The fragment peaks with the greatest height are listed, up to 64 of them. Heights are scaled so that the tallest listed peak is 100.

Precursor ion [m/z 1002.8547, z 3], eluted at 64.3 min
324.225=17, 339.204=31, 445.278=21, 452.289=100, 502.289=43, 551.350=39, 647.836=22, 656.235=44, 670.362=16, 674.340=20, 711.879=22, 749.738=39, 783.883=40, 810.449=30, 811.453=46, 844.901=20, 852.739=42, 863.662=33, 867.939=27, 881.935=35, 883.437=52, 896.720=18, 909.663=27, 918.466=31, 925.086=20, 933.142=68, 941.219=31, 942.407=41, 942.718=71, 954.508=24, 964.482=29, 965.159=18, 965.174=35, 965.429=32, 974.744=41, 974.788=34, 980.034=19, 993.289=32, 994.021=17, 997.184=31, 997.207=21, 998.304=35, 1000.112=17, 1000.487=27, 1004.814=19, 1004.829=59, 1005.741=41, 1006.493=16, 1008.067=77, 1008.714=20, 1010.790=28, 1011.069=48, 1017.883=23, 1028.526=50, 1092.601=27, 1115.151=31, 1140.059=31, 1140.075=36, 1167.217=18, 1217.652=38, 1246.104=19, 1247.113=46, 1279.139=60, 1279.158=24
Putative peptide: IPLQPNFQADQFQGKW[+15.9949]YTVGVAGNAIK
Estimated confidence: unlikely
Precursor neutral mass: 3005.542 Da
Matched peaks: 324.225 is b3 | 445.278 is y4 | 452.289 is b4 | 502.289 is y5 | 647.836 is y12^2+ | 711.879 is y13^2+ | 810.449 is b7 | 811.453 is y9-NH3 | 965.159 is y26^3+ | 997.184 is precursor-NH3^3+ | 1092.601 is y11

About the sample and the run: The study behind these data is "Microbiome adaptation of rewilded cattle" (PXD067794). The sample material stems from Bos taurus. Proteins were subjected to digestion with trypsin. MS/MS acquired on timsTOF Pro.